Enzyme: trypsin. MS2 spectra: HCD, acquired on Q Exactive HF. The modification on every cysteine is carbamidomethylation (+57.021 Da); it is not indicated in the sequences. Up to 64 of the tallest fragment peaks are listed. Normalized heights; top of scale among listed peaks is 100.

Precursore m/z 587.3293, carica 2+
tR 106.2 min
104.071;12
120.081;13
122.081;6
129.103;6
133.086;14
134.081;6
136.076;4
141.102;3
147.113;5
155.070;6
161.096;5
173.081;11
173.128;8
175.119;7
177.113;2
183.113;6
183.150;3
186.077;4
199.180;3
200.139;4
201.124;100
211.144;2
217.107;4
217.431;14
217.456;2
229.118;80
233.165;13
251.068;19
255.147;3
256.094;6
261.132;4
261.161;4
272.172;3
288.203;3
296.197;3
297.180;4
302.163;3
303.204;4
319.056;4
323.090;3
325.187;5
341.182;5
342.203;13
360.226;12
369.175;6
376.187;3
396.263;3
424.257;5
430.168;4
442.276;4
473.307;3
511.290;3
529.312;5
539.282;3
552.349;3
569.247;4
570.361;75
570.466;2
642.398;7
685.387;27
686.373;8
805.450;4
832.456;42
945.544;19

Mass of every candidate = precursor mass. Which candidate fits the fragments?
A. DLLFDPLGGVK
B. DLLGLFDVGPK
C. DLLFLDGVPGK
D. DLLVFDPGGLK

(A)
Matched b and y fragment ions: 10 for A, 5 for B, 6 for C and 5 for D.

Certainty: 99%
Annotated peaks: 147.113 y1, 303.204 y3, 360.226 y4, 473.307 y5, 570.361 y6, 685.387 y7, 832.456 y8, 945.544 y9, 229.118 b2, 342.203 b3, 129.103 y1-H2O, 201.124 a2, 183.150 int PL-CO, 211.144 int PL, 233.165 int LF-CO, 261.161 int LF, 325.187 int PLGG, 376.187 int LFD, 424.257 int PLGGV, 120.081 F immonium